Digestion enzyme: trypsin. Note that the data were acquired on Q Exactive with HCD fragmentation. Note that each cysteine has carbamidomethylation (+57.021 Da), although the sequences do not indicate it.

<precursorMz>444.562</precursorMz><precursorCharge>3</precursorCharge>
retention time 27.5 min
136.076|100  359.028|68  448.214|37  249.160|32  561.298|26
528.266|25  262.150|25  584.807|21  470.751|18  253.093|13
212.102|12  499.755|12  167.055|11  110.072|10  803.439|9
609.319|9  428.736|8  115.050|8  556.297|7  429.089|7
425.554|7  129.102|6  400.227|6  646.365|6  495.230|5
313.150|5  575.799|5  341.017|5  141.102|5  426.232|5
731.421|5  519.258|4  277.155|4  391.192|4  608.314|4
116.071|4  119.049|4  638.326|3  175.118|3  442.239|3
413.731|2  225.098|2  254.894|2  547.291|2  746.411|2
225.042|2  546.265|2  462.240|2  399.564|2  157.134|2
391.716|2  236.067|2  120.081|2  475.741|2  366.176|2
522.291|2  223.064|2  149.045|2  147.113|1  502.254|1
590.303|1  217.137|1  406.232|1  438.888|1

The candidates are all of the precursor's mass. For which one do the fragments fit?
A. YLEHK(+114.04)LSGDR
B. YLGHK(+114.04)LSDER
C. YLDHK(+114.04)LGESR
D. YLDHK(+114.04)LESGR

Answer: C
Matched b and y ions stand at 5 for A, 6 for B, 10 for C and 8 for D.

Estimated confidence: secure
Ion assignments:
| m/z | ion |
|---|---|
| 110.072 | H immonium |
| 136.076 | Y immonium |
| 175.118 | y(1) |
| 225.098 | int(DH-CO) |
| 249.160 | a(2) |
| 253.093 | int(DH) |
| 262.150 | y(2) |
| 277.155 | b(2) |
| 366.176 | int(LDH) |
| 391.192 | y(3) |
| 438.888 | precursor-NH3 3+ |
| 448.214 | y(4) |
| 462.240 | b(7)-H2O 2+ |
| 470.751 | y(7) 2+ |
| 495.230 | int(DHK(+114.04)) |
| 519.258 | y(8)-H2O 2+ |
| 528.266 | y(8) 2+ |
| 561.298 | y(5) |
| 575.799 | y(9)-H2O 2+ |
| 584.807 | y(9) 2+ |
| 608.314 | int(LDHK(+114.04)) |
| 803.439 | y(6) |